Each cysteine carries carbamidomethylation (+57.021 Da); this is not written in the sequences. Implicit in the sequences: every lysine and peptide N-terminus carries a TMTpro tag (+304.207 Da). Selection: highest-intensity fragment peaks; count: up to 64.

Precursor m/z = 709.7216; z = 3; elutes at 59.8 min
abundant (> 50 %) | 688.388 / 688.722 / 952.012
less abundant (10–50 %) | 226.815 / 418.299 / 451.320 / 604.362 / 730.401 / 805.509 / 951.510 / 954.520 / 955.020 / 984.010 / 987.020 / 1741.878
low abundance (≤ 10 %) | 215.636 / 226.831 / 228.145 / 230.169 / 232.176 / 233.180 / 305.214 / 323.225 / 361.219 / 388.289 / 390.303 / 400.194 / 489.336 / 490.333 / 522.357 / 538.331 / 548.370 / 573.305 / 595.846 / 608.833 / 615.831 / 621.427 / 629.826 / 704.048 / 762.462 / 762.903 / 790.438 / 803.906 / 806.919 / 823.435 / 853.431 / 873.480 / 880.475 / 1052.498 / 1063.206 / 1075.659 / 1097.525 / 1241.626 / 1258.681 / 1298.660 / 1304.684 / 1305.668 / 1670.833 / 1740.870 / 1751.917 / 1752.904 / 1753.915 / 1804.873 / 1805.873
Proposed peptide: LADWM(ox)DRNPSVAK
Reliability: near certain, 99%
Competing matches: none in contention
Modifications: oxidation on M5
Chemical formula: C81[13C]14H153N21[15N]4O27S
Mass error: -0.5 ppm
Intensity explained: 44%
Cleavages seen: 10 of 12
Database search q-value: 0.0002
From protein: DNA gyrase subunit B (gyrB, Q6MRR8)
Position in protein: 361-373
Neutral mass: 2126.143 Da
Order not fixed by the main ion series: R7-N8, P9-S10
Ions assigned: 305.214 = intact tag, 390.303 = a1, 418.299 = b1, 451.320 = y1, 489.336 = b2, 522.357 = y2, 538.331 = y7^2, 595.846 = y8^2, 604.362 = b3, 621.427 = y3, 688.388 = prec-CH4SO^3, 688.722 = prec-CH4SO^3 13C, 704.048 = prec-NH3^3, 790.438 = b4, 805.509 = y5, 873.480 = b5-CH4SO, 1052.498 = b6, 1075.659 = y7

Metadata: This sample is of Bdellovibrio bacteriovorus HD100 origin. Experimental condition: strain: HD100 and K-12 MG1655; material: cell pellet; genotype: wild type; medium: Ca/HEPES buffer. Cleavage enzyme: trypsin. Instrument = Orbitrap Fusion Lumos.